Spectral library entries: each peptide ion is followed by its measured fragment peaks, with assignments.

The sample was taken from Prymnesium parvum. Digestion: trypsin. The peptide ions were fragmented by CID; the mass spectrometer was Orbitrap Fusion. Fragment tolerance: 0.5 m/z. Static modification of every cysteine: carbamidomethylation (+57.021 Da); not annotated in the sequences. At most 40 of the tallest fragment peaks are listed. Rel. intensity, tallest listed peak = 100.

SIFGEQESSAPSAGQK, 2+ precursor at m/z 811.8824
274.24,7; 332.21,8 = y3; 516.20,5 = b5-H2O; 587.35,100 = y6; 588.21,12 = y6 13C; 588.55,7; 649.22,5; 658.33,27 = y7
659.39,7 = y7 13C; 703.20,5; 711.82,32 = y14^2; 712.35,20; 745.36,20 = y8; 746.39,6 = y8 13C; 748.52,5; 773.35,8 = b7-H2O
791.33,14 = b7; 794.41,7; 795.45,6; 802.80,8 = parent-H2O^2; 803.31,7; 832.40,31 = y9; 833.38,9 = y9 13C; 860.44,6 = b8-H2O
878.42,5 = b8; 947.38,5 = b9-H2O; 961.50,17 = y10; 962.42,6 = y10 13C; 965.41,8 = b9; 1000.53,8; 1001.48,7; 1018.50,21 = b10-H2O
1019.40,8; 1036.49,26 = b10; 1037.36,12 = b10 13C; 1072.53,5 = y11-NH3; 1089.52,16 = y11; 1090.52,5 = y11 13C; 1275.48,8 = y13; 1291.60,8 = b13
Probability correct: 99%